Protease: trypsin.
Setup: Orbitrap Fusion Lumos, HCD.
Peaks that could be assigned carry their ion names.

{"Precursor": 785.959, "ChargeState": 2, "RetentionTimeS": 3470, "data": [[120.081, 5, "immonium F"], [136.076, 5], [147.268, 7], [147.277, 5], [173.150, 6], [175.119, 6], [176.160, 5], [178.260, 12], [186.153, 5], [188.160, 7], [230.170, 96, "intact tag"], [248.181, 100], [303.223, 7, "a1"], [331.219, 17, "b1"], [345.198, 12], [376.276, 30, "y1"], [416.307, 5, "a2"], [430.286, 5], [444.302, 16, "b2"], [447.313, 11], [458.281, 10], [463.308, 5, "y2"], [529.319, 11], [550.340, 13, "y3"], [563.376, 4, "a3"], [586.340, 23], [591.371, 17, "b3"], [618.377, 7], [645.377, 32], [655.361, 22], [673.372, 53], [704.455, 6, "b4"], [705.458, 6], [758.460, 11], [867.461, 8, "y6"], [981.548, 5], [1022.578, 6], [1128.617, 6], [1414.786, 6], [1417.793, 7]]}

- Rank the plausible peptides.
  [TMT6plex]-TLFITTDSSK[TMT6plex] (prob. 99%)

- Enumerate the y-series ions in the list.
  y1, y2, y3 and y6.

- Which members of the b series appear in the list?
  b1, b2, b3 and b4.